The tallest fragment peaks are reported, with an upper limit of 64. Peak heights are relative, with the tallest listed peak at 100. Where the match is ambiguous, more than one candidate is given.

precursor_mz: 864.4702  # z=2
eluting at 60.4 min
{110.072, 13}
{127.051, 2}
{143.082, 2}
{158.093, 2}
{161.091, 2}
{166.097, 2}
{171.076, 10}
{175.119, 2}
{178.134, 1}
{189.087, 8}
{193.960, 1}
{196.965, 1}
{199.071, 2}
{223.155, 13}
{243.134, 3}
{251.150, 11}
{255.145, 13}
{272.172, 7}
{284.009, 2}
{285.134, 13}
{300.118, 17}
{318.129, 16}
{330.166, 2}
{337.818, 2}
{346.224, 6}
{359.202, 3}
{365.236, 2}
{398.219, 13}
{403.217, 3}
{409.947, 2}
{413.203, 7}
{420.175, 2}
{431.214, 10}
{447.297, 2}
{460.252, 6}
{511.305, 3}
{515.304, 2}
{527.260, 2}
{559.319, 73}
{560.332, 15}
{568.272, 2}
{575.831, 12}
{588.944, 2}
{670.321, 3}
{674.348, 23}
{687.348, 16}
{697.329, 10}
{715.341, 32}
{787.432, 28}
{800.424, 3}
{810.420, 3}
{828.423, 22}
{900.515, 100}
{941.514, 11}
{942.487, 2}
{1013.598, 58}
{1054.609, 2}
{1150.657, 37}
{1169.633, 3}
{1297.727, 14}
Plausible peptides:
1. TSELFHIIIDVTSPR [secure, 99%]
Molecular formula: C78H126N20O24
Calculated mass: 1726.9254 Da
Precursor error: +0.3 ppm
Backbone bonds with an ion: 13 of 14
Protein match: C-type lectin domain family 1 member A (CLEC1A, Q8NC01)
Location: 218-232
Species: Homo sapiens
Observed mass: 1726.926 Da
Fragment annotation: immonium H 110.072 | y1-NH3 158.093 | a2 161.091 | b2-H2O 171.076 | y1 175.119 | b2 189.087 | int. HI-CO 223.155 | int. EL 243.134 | int. HI 251.150 | y2-NH3 255.145 | y2 272.172 | int. FH 285.134 | b3-H2O 300.118 | b3 318.129 | int. SEL 330.166 | y3 359.202 | int. LFH 398.219 | a4 403.217 | b4-H2O 413.203 | b4 431.214 | y4 460.252 | int. LFHI 511.305 | int. ELFH 527.260 | y5 559.319 | y10^2 575.831 | y6 674.348 | a6 687.348 | b6-H2O 697.329 | b6 715.341 | y7 787.432 | a7 800.424 | b7-H2O 810.420 | b7 828.423 | y8 900.515 | b8 941.514 | y9 1013.598 | y10 1150.657 | y11 1297.727

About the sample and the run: The sample derives from Homo sapiens. Fragmentation method: HCD.